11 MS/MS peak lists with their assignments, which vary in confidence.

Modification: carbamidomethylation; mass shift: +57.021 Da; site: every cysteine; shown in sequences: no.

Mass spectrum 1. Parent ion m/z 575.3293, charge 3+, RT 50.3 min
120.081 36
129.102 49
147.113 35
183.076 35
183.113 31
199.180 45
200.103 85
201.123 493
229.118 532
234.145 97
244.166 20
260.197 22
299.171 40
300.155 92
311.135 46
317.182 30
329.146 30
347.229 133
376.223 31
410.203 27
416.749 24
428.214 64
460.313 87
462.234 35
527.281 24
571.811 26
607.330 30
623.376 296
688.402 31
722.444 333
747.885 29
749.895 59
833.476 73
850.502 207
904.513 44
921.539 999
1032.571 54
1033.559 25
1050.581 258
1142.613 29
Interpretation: no reliable match
Measured neutral mass: 1722.966 Da

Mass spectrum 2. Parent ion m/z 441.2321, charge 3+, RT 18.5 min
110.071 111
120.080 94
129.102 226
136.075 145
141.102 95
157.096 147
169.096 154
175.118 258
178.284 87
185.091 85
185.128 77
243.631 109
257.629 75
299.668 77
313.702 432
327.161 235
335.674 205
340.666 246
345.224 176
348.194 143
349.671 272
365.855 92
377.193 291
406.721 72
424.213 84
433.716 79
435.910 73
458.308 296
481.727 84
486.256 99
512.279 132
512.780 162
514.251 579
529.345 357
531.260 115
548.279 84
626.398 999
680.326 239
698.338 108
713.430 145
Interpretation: no confident match
Measured neutral mass: 1320.674 Da

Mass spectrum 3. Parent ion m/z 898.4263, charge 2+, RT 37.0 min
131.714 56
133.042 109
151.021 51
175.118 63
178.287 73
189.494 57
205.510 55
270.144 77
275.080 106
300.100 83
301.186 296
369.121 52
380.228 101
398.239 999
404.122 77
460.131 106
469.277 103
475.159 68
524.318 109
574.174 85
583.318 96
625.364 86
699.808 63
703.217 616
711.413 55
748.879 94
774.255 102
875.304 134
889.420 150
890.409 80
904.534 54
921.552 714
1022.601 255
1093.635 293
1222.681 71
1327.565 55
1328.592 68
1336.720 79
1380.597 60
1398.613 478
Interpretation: unknown
Measured neutral mass: 1794.838 Da

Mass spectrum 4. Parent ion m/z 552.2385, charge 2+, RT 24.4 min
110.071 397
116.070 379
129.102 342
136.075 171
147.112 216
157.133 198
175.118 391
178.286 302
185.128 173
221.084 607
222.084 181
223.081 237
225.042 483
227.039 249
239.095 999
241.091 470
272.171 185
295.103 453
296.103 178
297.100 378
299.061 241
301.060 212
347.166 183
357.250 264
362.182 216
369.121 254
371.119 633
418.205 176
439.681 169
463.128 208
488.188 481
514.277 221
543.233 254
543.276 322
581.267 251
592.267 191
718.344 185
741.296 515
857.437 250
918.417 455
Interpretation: unidentified
Measured neutral mass: 1102.462 Da

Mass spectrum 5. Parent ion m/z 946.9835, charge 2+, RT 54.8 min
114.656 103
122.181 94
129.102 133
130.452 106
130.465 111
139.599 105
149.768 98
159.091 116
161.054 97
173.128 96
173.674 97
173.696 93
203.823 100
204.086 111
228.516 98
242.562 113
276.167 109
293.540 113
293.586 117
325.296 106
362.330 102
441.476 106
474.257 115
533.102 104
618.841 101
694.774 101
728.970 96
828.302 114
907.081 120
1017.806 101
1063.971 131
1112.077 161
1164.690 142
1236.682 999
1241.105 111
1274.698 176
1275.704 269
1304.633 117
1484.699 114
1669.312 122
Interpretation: no reliable match
Measured neutral mass: 1891.952 Da

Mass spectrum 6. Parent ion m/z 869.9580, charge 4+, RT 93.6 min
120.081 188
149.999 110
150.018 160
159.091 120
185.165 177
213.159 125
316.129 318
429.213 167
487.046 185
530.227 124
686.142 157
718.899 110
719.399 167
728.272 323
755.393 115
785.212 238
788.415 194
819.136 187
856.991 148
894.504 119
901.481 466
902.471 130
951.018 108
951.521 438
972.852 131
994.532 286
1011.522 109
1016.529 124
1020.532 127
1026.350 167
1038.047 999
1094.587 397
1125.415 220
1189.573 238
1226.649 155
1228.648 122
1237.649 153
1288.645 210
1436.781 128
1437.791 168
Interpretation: unknown
Measured neutral mass: 3475.803 Da

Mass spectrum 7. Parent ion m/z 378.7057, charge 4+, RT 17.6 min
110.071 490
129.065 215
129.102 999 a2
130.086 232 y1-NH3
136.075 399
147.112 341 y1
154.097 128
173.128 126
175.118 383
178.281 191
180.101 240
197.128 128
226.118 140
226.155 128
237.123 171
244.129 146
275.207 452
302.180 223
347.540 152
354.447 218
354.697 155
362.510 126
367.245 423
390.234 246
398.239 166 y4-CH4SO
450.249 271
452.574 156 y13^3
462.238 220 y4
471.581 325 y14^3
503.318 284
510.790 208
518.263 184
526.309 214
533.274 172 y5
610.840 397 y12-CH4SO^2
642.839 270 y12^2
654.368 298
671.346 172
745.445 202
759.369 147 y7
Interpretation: VGAGSRPKPEAPM(ox)AK [95%]
Monoisotopic mass: 1510.7926 Da
Backbone bonds with an ion: 7 of 14
Protein's organism: Homo sapiens
Measured neutral mass: 1510.794 Da

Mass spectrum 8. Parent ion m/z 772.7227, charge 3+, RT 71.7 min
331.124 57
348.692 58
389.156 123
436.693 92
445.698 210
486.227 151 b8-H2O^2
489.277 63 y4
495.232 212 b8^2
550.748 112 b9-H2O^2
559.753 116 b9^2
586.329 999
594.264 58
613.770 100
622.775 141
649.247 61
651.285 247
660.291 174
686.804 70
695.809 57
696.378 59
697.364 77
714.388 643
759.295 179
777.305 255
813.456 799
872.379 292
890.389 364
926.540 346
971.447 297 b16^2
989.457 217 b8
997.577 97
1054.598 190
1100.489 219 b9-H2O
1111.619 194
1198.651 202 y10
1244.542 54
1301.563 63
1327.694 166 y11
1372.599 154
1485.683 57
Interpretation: HPNDYFSKEASKLYFNSLR [25%]
Measured neutral mass: 2315.146 Da

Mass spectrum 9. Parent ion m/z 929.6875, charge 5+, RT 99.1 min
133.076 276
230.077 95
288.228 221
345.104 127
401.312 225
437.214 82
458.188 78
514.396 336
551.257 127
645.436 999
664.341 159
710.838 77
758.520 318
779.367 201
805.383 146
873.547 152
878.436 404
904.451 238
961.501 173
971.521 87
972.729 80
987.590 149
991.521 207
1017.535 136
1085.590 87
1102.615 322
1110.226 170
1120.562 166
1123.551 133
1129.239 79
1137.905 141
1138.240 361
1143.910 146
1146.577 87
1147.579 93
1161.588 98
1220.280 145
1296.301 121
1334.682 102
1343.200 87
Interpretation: unknown
Measured neutral mass: 4643.401 Da

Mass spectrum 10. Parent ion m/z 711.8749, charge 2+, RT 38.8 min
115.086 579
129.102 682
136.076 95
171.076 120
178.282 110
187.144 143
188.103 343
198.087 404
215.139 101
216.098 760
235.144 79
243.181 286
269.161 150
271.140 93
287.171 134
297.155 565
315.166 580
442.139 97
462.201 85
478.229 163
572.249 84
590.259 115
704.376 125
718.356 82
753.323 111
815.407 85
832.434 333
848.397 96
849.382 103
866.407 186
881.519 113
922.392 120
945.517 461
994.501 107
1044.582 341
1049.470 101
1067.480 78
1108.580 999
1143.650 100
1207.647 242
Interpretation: unknown
Measured neutral mass: 1421.735 Da

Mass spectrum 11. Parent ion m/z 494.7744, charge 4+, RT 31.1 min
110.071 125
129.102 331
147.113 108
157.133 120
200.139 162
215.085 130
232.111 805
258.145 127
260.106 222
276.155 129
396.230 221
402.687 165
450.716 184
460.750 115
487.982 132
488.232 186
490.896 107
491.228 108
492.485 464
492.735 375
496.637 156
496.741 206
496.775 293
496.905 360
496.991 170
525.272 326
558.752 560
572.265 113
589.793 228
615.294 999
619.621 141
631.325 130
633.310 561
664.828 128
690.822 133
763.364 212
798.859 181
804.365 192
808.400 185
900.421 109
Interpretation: not identified
Measured neutral mass: 1975.068 Da

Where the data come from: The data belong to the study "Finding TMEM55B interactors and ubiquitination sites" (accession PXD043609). Organism of origin: Homo sapiens. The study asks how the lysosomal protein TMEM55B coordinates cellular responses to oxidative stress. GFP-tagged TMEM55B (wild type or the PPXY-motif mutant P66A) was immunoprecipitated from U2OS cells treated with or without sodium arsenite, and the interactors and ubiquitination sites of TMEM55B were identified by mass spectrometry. Sample conditions: strain: U2OS; material: cells; genotype: overexpression of TMEM55B-GFP; extract: GFP immunoprecipitation, gel bands. The proteins had been digested by trypsin. MS instrument: Orbitrap Fusion Lumos | fragmentation: HCD.